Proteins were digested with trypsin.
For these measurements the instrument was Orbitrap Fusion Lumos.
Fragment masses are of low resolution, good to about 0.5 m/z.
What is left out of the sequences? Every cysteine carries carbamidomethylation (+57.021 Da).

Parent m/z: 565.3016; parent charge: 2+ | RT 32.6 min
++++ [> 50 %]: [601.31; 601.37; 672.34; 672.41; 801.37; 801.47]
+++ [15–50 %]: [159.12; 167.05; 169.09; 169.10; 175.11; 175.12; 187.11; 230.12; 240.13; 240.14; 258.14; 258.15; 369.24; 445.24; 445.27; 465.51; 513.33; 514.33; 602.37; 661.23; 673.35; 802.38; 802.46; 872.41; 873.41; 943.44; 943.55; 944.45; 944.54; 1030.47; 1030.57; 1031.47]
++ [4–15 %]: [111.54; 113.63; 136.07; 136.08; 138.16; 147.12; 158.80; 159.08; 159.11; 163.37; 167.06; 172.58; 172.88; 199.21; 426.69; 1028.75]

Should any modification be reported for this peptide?
Modifications to report: none.

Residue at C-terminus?
R = arginine.

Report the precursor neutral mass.
1128.589 Da, calculated as (m/z − 1.00728) × 2.

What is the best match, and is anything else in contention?
VSAAEAGVQAAR [confident]

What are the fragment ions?
- 159.12: a2
- 169.09: b2-H2O
- 175.12: y1
- 187.11: b2
- 230.12: a3
- 240.13: b3-H2O
- 258.15: b3
- 445.24: y4
- 601.37: y6
- 602.37: y6 iso1
- 672.41: y7
- 673.35: y7 iso1
- 801.47: y8
- 802.38: y8 iso1
- 872.41: y9
- 873.41: y9 iso1
- 943.55: y10
- 944.45: y10 iso1
- 1030.47: y11

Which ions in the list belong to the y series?
y1, y4, y6, y7, y8, y9, y10 and y11.

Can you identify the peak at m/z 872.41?
At m/z 872.41: y9, corresponding to the last 9 residues (AEAGVQAAR), charge 1+.

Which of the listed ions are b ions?
b2 and b3.